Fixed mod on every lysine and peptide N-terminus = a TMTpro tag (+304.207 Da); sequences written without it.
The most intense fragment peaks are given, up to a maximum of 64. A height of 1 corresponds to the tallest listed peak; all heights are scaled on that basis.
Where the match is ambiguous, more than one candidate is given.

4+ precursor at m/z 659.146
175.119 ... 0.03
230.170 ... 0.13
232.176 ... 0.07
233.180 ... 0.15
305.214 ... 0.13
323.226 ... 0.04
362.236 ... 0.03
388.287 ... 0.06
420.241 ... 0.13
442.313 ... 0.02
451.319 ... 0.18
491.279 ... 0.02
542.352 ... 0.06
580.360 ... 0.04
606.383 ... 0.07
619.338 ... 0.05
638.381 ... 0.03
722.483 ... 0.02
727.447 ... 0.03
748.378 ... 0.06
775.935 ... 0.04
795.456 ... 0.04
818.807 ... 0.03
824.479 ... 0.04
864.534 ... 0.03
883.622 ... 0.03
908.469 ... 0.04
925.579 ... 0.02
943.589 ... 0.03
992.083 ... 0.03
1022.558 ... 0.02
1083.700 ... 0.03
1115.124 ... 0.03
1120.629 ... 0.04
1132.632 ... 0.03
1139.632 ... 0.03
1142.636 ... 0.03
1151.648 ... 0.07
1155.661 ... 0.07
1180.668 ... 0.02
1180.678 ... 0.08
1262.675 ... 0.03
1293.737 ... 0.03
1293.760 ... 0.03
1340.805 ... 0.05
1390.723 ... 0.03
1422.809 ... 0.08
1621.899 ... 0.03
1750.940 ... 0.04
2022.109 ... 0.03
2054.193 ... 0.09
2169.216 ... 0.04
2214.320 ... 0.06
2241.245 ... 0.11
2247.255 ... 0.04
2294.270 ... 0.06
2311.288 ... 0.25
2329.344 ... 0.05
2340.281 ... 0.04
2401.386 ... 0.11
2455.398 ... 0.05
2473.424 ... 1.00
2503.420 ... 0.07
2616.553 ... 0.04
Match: DAQEKLEQAEKK 99%
Monoisotopic mass: 2632.5542 Da
Share of listed intensity explained: 29%
Organism: Mus musculus
Precursor neutral mass: 2632.555 Da
Fragment matches:
y1	451.32
y2	883.62
y2^2	442.31
y4	1083.70
y4^2	542.35
y5^2	606.38
y6	1340.81
y7^2	727.45
y8^2	943.59
y11	2214.32
b1	420.24
b2	491.28
b3	619.34
b4	748.38
b5	1180.68
b6	1293.76
b7	1422.81
b8^2	775.94
b9	1621.90
b10	1750.94
b6-18^2	638.38
tag ion	305.21

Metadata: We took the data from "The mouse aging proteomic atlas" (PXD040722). The sample originates from Mus musculus. Recorded for this sample: strain: C57BL/6J; genotype: wild type; mixed in run: ages 6, 15, 24 and 30 months. Proteins were cut into peptides with trypsin. The peptides were measured on Orbitrap Fusion Lumos.